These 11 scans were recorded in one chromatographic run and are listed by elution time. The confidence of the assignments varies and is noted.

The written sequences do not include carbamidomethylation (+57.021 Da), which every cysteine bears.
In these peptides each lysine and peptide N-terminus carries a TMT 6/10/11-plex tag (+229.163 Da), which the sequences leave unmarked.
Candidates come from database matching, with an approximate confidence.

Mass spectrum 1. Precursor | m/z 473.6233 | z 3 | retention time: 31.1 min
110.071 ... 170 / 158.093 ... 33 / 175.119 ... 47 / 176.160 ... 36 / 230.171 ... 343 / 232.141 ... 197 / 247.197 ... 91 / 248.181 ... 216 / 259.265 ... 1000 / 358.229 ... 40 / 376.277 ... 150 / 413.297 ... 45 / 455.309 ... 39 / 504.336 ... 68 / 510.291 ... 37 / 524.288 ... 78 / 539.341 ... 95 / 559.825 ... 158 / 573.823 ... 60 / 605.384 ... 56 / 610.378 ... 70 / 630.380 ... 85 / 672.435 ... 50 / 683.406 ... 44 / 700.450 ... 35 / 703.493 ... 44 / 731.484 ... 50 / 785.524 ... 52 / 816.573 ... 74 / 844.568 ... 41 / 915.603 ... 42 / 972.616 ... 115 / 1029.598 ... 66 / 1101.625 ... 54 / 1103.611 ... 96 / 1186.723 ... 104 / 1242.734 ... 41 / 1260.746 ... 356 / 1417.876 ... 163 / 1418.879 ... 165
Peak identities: y1-NH3 158.093 | y1 175.119 | tag ion 230.171 | y2 232.141 | a3 703.493 | b3 731.484 | a4 816.573 | b4 844.568 | b5 915.603 | b8 1186.723
Top hit: KGSLAGVDGR as its M+1 isotope [90%]
PTMs: only the fixed ones
Theoretical neutral mass: 1416.8455 Da
Backbone bonds with an ion: 5 of 9
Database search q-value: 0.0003
From protein: Single-stranded DNA-binding protein A (ssbA, P37455)

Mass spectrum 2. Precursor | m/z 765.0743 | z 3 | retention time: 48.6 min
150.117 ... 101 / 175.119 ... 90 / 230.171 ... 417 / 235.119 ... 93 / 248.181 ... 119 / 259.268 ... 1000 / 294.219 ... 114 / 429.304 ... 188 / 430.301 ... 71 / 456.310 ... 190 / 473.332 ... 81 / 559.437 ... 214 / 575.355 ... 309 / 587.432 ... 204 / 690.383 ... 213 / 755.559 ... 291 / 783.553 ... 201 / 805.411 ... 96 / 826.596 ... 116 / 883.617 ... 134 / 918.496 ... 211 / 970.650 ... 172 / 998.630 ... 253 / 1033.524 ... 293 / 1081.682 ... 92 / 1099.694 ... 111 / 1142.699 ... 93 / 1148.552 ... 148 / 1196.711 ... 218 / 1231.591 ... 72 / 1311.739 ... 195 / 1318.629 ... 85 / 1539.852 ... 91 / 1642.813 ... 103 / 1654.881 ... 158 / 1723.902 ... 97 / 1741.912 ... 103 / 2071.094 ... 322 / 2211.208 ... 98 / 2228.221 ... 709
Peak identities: y1 175.119 | tag ion 230.171 | b1^2 294.219 | b4^2 456.310 | a1 559.437 | y5 575.355 | b1 587.432 | y6 690.383 | a3 755.559 | b3 783.553 | y7 805.411 | y8 918.496 | y9 1033.524 | b6-CH4SO 1081.682 | y10 1148.552 | b7-CH4SO 1196.711 | y11-CH4SO 1231.591 | b8-CH4SO 1311.739 | y12-CH4SO 1318.629 | b10-CH4SO 1539.852 | b11-CH4SO 1654.881 | b12-CH4SO 1741.912
Top hit: KPVQSM[Oxidation]N[Deamidated]DIDDSIISR [99%]
PTMs: oxidation on M6 and deamidation on N7
Theoretical neutral mass: 2292.2037 Da
Backbone bonds with an ion: 10 of 15
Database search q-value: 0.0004
From protein: Spore coat protein F-like protein YhcQ (yhcQ, P54601)

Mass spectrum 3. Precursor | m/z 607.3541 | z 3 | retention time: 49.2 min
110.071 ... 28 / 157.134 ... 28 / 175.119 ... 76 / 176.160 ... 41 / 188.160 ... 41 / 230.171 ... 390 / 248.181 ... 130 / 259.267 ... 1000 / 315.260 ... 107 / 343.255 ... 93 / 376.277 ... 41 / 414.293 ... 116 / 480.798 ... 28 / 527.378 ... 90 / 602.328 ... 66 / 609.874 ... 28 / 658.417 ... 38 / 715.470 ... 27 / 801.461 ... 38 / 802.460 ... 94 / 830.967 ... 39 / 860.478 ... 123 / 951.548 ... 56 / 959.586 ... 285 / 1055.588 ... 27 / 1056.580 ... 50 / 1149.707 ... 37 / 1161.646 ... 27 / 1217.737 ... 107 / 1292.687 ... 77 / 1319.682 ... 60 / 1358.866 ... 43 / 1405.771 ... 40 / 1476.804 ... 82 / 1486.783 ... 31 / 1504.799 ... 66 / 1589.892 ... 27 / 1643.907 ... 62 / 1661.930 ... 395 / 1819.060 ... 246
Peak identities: y1 175.119 | tag ion 230.171 | a1 315.260 | b1 343.255 | b2 414.293 | b3 527.378 | y5 602.328 | b4 658.417 | b6 860.478 | y6 959.586 | y8 1161.646 | b7 1217.737 | y9 1292.687 | y10 1405.771 | y11 1476.804 | precursor 1819.060
Top hit: IAIMSDKPQTTR as its M+1 isotope [99%]
PTMs: only the fixed ones
Theoretical neutral mass: 1818.0439 Da
Backbone bonds with an ion: 7 of 11
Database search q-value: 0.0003
From protein: GTPase Era (era, P42182)

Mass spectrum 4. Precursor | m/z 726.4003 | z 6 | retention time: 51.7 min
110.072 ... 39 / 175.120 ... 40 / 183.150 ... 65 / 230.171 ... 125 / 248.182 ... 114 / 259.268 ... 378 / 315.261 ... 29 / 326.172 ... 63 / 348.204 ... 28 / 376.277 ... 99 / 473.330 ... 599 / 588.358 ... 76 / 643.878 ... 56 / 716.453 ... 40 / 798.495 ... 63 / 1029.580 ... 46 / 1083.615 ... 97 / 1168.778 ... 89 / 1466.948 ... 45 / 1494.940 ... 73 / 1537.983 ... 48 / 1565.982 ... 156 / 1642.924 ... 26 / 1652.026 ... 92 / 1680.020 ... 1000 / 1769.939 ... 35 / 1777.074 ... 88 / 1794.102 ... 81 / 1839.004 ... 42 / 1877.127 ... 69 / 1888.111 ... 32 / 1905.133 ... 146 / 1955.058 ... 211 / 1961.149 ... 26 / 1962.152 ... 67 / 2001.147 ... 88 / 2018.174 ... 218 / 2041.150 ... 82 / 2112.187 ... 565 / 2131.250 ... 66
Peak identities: imm. H 110.072 | tag ion 230.171 | int(PLD) 326.172 | int(PIH) 348.204 | y1 376.277 | y2 473.330 | y3 588.358 | y5 798.495 | b4 1168.778 | a7 1466.948 | b7 1494.940 | a8 1537.983 | b8 1565.982 | a9 1652.026 | b9 1680.020 | b27-NH3^2 1769.939 | b10 1777.074 | a11 1877.127 | b11-NH3 1888.111 | b11 1905.133 | b12 1962.152
Top hit: KHSKPTQANPQGGISN[Deamidated]QEAPIHVSNVM[Oxidation]PLDPK [40%] / KHSKPTQANPQGGISNQEAPIHVSN[Deamidated]VM[Oxidation]PLDPK [25%] / KHSKPTQANPQGGISNQEAPIHVSNVM[Oxidation]PLDPK as its M+1 isotope [10%] / KHSKPTQANPQGGISNQ[Deamidated]EAPIHVSNVM[Oxidation]PLDPK [10%]
From protein: Large ribosomal subunit protein uL24 (rplX, P0CI78)

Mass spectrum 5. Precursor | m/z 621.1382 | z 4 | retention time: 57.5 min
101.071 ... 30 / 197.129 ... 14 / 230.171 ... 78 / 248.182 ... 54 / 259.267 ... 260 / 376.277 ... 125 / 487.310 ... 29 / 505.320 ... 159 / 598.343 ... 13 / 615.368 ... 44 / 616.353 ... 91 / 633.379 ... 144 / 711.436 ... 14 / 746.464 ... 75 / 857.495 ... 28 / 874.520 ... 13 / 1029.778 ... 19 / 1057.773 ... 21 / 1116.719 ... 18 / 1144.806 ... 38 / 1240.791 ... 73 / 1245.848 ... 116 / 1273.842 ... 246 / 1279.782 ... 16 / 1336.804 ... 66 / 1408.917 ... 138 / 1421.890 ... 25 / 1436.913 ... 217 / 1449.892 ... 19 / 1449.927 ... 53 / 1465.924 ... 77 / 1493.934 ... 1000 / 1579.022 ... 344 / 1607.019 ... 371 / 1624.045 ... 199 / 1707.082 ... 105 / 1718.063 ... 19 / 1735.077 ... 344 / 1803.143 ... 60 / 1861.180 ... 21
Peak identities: imm. Q 101.071 | tag ion 230.171 | y1 376.277 | y2-H2O 487.310 | y2 505.320 | y3-H2O 615.368 | y3-NH3 616.353 | y3 633.379 | y4 746.464 | y5-NH3 857.495 | y5 874.520 | a3 1029.778 | b3 1057.773 | b4 1144.806 | a5 1245.848 | b5 1273.842 | a6 1408.917 | b6 1436.913 | b7 1493.934 | a8 1579.022 | b8 1607.019 | a9 1707.082 | b9-NH3 1718.063 | b9 1735.077
Top hit: KKLSEYGLQLQEK as its M+1 isotope [99%]
PTMs: only the fixed ones
Theoretical neutral mass: 2479.5185 Da
Backbone bonds with an ion: 10 of 12
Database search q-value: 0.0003
From protein: Small ribosomal subunit protein uS4 (rpsD, P21466)

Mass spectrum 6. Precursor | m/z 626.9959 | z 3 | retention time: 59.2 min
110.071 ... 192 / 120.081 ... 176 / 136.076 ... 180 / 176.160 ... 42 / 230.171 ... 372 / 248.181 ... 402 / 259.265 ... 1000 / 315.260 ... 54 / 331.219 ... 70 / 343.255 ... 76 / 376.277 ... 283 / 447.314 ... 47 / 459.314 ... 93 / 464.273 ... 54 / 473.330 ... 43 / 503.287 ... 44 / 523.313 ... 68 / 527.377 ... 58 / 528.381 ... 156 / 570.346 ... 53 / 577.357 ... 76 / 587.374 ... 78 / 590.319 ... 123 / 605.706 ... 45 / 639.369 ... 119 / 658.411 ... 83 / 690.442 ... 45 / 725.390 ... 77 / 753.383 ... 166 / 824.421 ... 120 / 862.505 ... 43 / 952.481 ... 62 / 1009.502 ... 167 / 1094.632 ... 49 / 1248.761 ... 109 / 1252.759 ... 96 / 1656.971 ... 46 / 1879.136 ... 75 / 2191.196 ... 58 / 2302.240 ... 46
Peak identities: imm. F 120.081 | imm. Y 136.076 | tag ion 230.171 | a1 315.260 | b1 343.255 | y1 376.277 | y2-CH4SO 459.314 | b2 503.287 | y2 523.313 | y3-CH4SO 587.374 | b3 590.319 | y4-CH4SO 658.411 | a4 725.390 | b4 753.383 | b5 824.421 | y6-CH4SO 862.505 | b6 952.481 | b7 1009.502
Top hit: ICSYAQGFAQM[Oxidation]K as its M+1 isotope [99%]
PTMs: oxidation on M11
Theoretical neutral mass: 1876.9581 Da
Backbone bonds with an ion: 9 of 11
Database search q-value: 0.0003
From protein: 6-phosphogluconate dehydrogenase, NADP(+)-dependent, decarboxylating (gndA, P80859)

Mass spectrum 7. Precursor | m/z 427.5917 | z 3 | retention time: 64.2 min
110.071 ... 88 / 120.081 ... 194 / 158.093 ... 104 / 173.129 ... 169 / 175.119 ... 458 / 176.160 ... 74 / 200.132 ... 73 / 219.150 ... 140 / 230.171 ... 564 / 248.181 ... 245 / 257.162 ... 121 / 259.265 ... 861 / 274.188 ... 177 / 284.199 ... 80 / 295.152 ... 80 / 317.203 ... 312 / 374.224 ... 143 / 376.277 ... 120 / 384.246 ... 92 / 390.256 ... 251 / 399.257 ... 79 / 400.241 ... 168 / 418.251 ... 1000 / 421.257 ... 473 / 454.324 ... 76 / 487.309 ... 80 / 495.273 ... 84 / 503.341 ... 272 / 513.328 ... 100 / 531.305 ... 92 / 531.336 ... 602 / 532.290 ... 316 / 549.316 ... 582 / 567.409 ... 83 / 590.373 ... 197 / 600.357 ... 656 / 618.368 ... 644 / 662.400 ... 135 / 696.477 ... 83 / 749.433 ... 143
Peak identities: imm. F 120.081 | y1-NH3 158.093 | y1 175.119 | tag ion 230.171 | y2-NH3 257.162 | y2 274.188 | b1 317.203 | a2 390.256 | b2-H2O 400.241 | b2 418.251 | y3 421.257 | a3 503.341 | b3-H2O 513.328 | y4-H2O 531.305 | b3 531.336 | y4-NH3 532.290 | y4 549.316 | a4 590.373 | b4-H2O 600.357 | b4 618.368 | y5 662.400 | y6 749.433
Top hit: STLSLQFVR as its M+1 isotope [99%]
PTMs: only the fixed ones
Theoretical neutral mass: 1278.7499 Da
Backbone bonds with an ion: 8 of 8
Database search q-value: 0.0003
From protein: Bifunctional cytochrome P450/NADPH--P450 reductase 1 (cypD, O08394)

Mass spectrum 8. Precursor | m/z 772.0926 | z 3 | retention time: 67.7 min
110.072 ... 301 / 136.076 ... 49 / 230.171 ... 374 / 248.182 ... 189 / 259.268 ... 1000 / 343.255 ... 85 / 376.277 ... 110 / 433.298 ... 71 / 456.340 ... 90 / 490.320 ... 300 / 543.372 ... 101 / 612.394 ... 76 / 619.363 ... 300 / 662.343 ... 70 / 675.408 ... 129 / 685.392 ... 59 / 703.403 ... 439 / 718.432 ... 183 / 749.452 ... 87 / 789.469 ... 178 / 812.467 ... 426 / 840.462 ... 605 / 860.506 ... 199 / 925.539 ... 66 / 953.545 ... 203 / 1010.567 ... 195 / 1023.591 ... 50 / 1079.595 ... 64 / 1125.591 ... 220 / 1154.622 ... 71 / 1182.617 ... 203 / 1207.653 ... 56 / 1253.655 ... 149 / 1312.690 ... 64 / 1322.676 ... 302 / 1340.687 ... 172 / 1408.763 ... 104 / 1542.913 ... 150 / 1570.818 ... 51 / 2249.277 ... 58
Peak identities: imm. H 110.072 | tag ion 230.171 | b1 343.255 | y1 376.277 | y2 433.298 | b2 456.340 | y3 490.320 | b3 543.372 | y4 619.363 | a4 675.408 | b4-H2O 685.392 | b4 703.403 | y5 718.432 | y6 789.469 | a5 812.467 | b5 840.462 | y7 860.506 | b6 953.545 | b7 1010.567 | b8 1125.591 | a9 1154.622 | b9 1182.617 | b10 1253.655 | a11 1312.690 | b11-H2O 1322.676 | b11 1340.687
Top hit: LISCHLGN[Deamidated]GASIAAVEGGK as its M+1 isotope [90%]
PTMs: deamidation on N8
Theoretical neutral mass: 2312.2564 Da
Backbone bonds with an ion: 18 of 18
From protein: Acetate kinase (ackA, P37877)

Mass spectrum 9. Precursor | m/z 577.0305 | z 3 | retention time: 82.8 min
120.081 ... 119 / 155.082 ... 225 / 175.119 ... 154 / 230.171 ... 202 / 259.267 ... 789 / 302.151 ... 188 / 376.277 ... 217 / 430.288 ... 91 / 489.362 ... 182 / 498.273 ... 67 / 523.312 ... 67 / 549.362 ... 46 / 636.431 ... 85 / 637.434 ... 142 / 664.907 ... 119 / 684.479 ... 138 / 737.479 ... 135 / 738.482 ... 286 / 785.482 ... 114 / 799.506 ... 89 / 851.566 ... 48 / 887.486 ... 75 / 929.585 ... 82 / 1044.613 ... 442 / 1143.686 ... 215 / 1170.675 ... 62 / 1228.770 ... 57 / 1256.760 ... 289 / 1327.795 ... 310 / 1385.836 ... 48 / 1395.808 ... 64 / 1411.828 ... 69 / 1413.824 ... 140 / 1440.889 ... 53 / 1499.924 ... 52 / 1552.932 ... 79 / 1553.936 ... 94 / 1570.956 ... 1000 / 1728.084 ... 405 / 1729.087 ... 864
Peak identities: y1 175.119 | tag ion 230.171 | y6 684.479 | y7 799.506 | b4 929.585 | b5 1044.613 | b6 1143.686 | a7 1228.770 | b7 1256.760 | b8 1327.795 | y10 1385.836 | b9 1440.889 | precursor 1728.084 | precursor M+1 1729.087
Top hit: LNKDDVLAILR as its M+1 isotope [99%]
PTMs: only the fixed ones
Theoretical neutral mass: 1727.0711 Da
Backbone bonds with an ion: 8 of 10
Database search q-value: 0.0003
From protein: Probable NADH-dependent butanol dehydrogenase 2 (yugK, O05240)

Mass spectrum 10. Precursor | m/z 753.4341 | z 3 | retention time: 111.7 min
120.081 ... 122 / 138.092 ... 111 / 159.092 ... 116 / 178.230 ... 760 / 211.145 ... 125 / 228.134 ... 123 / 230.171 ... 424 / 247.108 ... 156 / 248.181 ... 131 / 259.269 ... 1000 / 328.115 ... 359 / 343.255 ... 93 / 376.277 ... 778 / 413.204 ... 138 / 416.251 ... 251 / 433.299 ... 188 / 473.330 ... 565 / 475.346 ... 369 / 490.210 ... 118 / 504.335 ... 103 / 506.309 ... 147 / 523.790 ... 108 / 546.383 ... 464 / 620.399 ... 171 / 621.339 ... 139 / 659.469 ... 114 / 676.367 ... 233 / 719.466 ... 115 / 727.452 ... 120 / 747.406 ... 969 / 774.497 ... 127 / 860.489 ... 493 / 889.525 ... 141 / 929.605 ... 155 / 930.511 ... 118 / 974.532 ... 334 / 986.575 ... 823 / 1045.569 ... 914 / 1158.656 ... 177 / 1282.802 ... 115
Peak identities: imm. W 159.092 | int(LP) 211.145 | int(LN) 228.134 | tag ion 230.171 | int(PDD) 328.115 | y1 376.277 | b1 416.251 | y2 475.346 | y3 546.383 | y4 659.469 | b3 676.367 | b4 747.406 | y5 774.497 | b5 860.489 | y6 889.525 | b6 974.532 | y7 986.575 | b7 1045.569 | b8 1158.656
Top hit: WPYALNALLPDDIAVK as its M+1 isotope [99%]
PTMs: only the fixed ones
Theoretical neutral mass: 2256.2924 Da
Backbone bonds with an ion: 14 of 15
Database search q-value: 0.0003
From protein: tRNA pseudouridine synthase A (truA, P70973)

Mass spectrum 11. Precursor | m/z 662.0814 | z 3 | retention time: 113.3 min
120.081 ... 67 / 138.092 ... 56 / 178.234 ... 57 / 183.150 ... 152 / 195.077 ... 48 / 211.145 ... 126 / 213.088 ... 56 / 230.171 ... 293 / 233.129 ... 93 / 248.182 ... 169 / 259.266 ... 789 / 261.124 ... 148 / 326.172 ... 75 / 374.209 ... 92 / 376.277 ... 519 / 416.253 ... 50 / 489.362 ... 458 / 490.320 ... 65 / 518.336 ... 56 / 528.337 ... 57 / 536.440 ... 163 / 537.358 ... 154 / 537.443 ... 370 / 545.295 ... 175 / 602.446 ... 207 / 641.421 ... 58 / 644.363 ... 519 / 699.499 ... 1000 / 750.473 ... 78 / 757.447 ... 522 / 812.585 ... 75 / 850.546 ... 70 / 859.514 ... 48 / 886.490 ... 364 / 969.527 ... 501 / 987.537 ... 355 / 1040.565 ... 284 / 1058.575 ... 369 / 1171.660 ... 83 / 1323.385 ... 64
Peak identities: int(LP-CO) 183.150 | int(LP) 211.145 | tag ion 230.171 | y1 376.277 | b1 416.253 | y2 489.362 | b2 545.295 | y3 602.446 | b3 644.363 | y4 699.499 | b4 757.447 | y5 812.585 | b5 886.490 | b6-H2O 969.527 | b6 987.537 | b7-H2O 1040.565 | b7 1058.575 | b8 1171.660
Top hit: WEVLETAILPLIK as its M+1 isotope [99%]
PTMs: only the fixed ones
Theoretical neutral mass: 1982.2222 Da
Backbone bonds with an ion: 12 of 12
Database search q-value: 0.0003
From protein: Chemotaxis protein methyltransferase (cheR, P31105)

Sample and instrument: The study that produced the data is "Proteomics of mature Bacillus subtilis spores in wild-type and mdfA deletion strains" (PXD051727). The specimen is from Bacillus subtilis PY79. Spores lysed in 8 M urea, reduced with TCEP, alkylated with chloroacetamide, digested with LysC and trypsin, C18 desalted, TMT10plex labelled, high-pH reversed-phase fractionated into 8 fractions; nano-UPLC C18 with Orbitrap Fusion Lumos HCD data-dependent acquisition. Sample conditions: strain: PY79; material: mature spores; extract: high pH reversed-phase peptide fraction; fraction: 7. The protease used was trypsin.